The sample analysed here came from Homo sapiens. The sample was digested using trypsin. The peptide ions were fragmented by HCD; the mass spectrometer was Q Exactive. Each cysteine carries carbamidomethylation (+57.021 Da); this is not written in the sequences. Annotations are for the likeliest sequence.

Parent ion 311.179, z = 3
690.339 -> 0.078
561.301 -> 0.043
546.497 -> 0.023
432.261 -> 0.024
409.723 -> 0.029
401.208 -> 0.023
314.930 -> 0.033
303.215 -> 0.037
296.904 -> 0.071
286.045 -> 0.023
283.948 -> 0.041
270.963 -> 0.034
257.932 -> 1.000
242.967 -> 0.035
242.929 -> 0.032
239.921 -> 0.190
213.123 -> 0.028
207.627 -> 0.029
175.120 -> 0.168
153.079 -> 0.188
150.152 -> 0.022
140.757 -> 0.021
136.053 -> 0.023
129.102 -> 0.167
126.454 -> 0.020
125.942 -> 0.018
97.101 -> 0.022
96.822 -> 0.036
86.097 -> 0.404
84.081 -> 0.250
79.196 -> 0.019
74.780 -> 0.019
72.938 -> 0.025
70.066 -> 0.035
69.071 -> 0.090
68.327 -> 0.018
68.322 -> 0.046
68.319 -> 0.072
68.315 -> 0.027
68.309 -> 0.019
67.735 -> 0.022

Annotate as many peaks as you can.
86.097 is L/I immonium; 84.081 is K-NH3 immonium; 175.120 is y1; 690.339 is y5; 561.301 is y4; 303.215 is y2; 409.723 is y6++; 207.627 is y3-H2O++; 432.261 is y3; 401.208 is y6-NH3++

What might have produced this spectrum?
IKEEEKR [firm]

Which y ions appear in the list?
y1, y2, y3, y4, y5 and y6.